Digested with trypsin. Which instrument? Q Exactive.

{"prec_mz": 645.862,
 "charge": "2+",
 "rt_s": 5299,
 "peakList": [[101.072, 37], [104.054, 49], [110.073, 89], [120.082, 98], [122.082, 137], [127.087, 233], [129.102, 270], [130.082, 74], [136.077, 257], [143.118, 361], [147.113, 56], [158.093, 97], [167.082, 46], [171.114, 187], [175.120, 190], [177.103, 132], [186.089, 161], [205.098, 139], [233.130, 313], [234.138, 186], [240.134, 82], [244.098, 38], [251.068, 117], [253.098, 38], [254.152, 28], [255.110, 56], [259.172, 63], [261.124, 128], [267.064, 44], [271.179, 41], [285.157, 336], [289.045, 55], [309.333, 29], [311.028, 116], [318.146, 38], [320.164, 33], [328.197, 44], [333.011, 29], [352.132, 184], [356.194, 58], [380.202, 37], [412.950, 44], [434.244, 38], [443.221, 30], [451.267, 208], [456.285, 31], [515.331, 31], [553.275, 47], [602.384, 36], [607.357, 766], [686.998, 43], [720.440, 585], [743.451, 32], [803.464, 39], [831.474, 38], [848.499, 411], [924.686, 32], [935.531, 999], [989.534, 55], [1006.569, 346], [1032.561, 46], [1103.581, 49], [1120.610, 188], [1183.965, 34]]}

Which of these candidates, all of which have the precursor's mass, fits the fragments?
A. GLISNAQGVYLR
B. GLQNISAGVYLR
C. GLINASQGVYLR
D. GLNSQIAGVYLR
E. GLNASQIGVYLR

Answer: E

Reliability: 0.99
Peak labels:
101.072,imm(Q)
136.077,imm(Y)
143.118,a2
158.093,y1-17
171.114,b2
175.120,y1
186.089,internal-NA
271.179,y2-17
285.157,b3
320.164,internal-GVY
328.197,a4
356.194,b4
434.244,y3-17
443.221,b5
451.267,y3
553.275,b6-18
607.357,y5
720.440,y6
831.474,y7-17
848.499,y7
935.531,y8
989.534,y9-17
1006.569,y9
1103.581,y10-17
1120.610,y10